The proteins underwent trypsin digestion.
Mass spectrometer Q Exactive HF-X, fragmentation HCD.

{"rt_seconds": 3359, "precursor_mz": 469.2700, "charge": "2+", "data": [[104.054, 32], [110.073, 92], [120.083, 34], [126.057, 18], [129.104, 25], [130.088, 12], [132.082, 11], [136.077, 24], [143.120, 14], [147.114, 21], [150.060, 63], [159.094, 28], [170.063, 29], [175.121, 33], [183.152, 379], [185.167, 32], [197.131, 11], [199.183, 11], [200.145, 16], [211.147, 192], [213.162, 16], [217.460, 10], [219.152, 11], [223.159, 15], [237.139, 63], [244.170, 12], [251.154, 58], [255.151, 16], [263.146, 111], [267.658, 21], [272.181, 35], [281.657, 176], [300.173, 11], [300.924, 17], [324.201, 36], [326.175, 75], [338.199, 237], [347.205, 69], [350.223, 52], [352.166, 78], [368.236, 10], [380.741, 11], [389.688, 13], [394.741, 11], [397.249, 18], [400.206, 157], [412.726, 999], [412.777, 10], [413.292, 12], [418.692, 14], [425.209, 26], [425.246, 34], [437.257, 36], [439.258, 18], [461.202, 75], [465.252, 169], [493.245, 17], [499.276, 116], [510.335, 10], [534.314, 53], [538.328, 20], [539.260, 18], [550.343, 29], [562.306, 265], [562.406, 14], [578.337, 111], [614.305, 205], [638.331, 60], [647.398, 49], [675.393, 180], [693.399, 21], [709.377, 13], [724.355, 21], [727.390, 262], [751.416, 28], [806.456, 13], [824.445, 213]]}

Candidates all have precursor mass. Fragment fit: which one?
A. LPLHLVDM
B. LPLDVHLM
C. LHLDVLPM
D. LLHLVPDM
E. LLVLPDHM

B, peptide LPLDVHLM.

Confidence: very strong, 99%
Explained peaks: 104.054 imm(M), 110.073 imm(H), 150.060 y1, 183.152 a2, 211.147 b2, 223.159 int. HL-28, 237.139 int. VH, 251.154 int. HL, 263.146 y2, 326.175 int. PLD, 338.199 b6^2, 350.223 int. VHL, 352.166 int. DVH, 394.741 b7^2, 400.206 y3, 412.726 y7^2, 425.246 int. PLDV, 439.258 b4, 465.252 int. LDVH, 499.276 y4, 510.335 a5, 538.328 b5, 562.306 int. PLDVH, 614.305 y5, 647.398 a6, 675.393 b6, 709.377 y6-18, 727.390 y6, 824.445 y7